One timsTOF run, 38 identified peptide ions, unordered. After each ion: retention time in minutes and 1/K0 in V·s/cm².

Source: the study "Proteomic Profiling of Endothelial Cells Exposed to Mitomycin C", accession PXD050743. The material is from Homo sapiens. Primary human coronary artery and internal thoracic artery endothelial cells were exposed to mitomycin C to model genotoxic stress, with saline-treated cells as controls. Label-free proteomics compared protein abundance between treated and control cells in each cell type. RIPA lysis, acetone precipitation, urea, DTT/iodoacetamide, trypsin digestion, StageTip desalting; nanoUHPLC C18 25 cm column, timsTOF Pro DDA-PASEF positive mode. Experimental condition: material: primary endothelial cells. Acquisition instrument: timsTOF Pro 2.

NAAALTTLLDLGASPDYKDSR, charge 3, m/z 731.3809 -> 1/K0 0.998, RT 52.3 min
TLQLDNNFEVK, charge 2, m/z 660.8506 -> 1/K0 0.967, RT 31.4 min
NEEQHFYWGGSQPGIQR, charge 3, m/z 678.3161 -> 1/K0 0.883, RT 25.6 min
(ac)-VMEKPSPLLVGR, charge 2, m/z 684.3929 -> 1/K0 1.008, RT 38.5 min
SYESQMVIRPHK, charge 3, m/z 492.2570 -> 1/K0 0.770, RT 13.0 min
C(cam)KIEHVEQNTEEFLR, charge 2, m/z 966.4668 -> 1/K0 1.173, RT 20.7 min
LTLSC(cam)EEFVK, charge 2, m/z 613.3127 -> 1/K0 0.927, RT 31.1 min
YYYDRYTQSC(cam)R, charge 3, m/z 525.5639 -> 1/K0 0.818, RT 12.5 min
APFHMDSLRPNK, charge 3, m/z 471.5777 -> 1/K0 0.746, RT 18.4 min
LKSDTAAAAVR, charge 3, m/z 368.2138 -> 1/K0 0.742, RT 7.7 min
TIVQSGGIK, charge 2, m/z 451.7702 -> 1/K0 0.787, RT 11.8 min
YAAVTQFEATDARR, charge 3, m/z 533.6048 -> 1/K0 0.830, RT 18.3 min
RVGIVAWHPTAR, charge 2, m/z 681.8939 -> 1/K0 0.974, RT 19.1 min
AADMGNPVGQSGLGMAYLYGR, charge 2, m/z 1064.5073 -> 1/K0 1.206, RT 46.0 min
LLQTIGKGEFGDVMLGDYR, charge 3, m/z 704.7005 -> 1/K0 1.012, RT 46.9 min
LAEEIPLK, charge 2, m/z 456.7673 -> 1/K0 0.796, RT 24.1 min
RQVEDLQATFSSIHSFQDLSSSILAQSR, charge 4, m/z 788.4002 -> 1/K0 1.028, RT 56.3 min
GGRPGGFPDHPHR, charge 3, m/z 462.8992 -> 1/K0 0.804, RT 7.0 min
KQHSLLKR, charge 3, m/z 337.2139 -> 1/K0 0.689, RT 5.1 min
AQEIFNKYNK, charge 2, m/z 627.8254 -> 1/K0 0.966, RT 11.9 min
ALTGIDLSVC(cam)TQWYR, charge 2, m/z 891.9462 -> 1/K0 1.101, RT 51.2 min
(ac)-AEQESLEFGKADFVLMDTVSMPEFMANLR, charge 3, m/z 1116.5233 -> 1/K0 1.229, RT 63.2 min
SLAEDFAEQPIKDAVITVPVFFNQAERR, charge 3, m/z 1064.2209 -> 1/K0 1.259, RT 59.6 min
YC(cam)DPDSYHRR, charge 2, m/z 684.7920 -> 1/K0 0.934, RT 6.5 min
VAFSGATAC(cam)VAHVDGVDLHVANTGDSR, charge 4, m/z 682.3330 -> 1/K0 0.968, RT 34.9 min
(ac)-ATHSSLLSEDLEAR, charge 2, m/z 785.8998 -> 1/K0 1.073, RT 31.1 min
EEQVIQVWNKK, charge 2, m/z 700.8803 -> 1/K0 1.017, RT 21.4 min
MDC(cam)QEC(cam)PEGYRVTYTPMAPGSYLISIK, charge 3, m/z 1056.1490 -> 1/K0 1.040, RT 50.7 min
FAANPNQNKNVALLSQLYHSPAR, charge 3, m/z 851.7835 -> 1/K0 1.098, RT 35.6 min
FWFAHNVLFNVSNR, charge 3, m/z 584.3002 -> 1/K0 0.804, RT 51.9 min
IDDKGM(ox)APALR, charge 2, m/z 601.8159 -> 1/K0 0.929, RT 10.5 min
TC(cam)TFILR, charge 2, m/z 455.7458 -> 1/K0 0.815, RT 25.8 min
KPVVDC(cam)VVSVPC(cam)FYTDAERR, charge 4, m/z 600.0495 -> 1/K0 0.854, RT 37.9 min
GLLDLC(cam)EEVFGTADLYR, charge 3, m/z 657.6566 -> 1/K0 0.943, RT 61.0 min
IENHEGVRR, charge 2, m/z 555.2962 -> 1/K0 0.886, RT 5.2 min
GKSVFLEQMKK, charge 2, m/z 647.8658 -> 1/K0 0.965, RT 14.1 min
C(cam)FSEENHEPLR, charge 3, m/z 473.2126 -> 1/K0 0.820, RT 11.5 min
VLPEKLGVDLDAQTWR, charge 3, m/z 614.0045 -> 1/K0 0.907, RT 41.7 min